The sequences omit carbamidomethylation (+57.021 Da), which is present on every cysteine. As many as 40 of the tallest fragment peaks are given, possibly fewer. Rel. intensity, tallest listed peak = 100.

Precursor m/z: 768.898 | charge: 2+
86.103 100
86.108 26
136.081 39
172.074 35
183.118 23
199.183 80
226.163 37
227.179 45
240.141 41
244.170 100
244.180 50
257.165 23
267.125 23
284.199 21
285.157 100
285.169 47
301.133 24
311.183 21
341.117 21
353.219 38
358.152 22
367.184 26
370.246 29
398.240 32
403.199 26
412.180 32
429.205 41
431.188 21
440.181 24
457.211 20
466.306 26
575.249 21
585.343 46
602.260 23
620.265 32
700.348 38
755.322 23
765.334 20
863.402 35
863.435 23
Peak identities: 244.170 (y2 +PK) | 585.343 (y6) | 863.435 (y8 +YN(+0.98)) | 227.179 (b2 +LL) | 284.199 (b3 +G) | 398.240 (b4 +N) | 199.183 (a2) | 370.246 (a4) | 285.157 (internal-LGN)
Putative peptide: LLGNLYYN(+0.98)GQGVPK
Posterior probability: 0.98
Modified residues: deamidation on N8
Monoisotopic mass: 1535.7984 Da
Explained intensity: 33%
Residues the ladder does not order: L5-Y6, Y7-N8, G9-V12, P13-K14

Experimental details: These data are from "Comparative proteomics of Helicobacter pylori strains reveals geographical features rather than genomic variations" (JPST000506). Sample conditions: organism: Helicobacter pylori. Proteins were subjected to digestion with trypsin.